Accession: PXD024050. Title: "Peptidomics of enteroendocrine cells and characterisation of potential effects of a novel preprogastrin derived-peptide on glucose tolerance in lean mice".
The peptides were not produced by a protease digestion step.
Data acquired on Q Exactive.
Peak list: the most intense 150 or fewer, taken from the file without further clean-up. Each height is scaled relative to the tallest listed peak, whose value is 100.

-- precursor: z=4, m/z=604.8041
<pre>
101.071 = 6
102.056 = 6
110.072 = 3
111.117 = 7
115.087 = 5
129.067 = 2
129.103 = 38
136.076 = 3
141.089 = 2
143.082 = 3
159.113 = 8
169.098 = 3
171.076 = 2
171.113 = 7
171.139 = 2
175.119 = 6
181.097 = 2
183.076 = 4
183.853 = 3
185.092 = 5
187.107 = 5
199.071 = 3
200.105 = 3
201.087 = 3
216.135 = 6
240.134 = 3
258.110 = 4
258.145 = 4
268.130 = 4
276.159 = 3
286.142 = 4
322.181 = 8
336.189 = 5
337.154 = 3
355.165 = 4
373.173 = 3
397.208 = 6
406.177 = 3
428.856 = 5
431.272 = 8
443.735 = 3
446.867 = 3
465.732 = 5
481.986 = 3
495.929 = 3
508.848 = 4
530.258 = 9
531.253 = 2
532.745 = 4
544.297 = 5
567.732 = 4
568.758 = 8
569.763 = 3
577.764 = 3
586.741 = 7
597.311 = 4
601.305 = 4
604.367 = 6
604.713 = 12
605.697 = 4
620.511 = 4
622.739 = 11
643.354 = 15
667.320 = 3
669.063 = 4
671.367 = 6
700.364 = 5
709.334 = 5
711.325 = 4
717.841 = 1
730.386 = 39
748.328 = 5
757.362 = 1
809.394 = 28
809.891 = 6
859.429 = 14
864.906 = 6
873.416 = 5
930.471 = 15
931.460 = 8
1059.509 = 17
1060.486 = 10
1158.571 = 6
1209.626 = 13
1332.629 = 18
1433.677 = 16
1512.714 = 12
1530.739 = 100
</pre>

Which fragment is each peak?
y1 +R	175.119
y3 +QK	431.272
y5 +PD	643.354
y5^2	322.181
y6 +S	730.386
y7 +E	859.429
y8 +A	930.471
y8^2	465.732
y9 +E	1059.509
y9^2	530.258
y10 +V	1158.571
y12 +SS	1332.629
y13 +T	1433.677
y14 +P	1530.739
y15^2 +S	809.394
y16^2 +Q	873.416
b2 +VS	187.107
b7	671.367
b7^2	336.189
b9^2 +QS	443.735
y14-H2O	1512.714
y14-NH3^2	757.362
y16-NH3^2	864.906
b2-H2O	169.098
a2	159.113
internal-EA-H2O	183.076
internal-SP	185.092
internal-AQ	200.105
internal-EA	201.087
internal-SK	216.135
internal-SPT-H2O	268.130
internal-SPT	286.142
internal-SPTS	373.173
imm(Q)	101.071
imm(E)	102.056
y15^2 isotope	809.891

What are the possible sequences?
VSKSPTAQSPTSSVEAESPDQKR (confident, 99%)

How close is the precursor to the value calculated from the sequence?
The error is -0.2 ppm relative to the theoretical m/z of 604.8042.

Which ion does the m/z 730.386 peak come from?
The annotation at m/z 730.386 is y6, which stands for the last 6 residues (SPDQKR), charge 1+.

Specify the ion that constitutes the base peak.
m/z 1530.739 corresponds to y14, i.e. the last 14 residues (PTSSVEAESPDQKR), charge 1+.

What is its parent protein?
GRAM domain-containing protein 2B (Gramd2b, Q6PEM6), residues 54 to 76.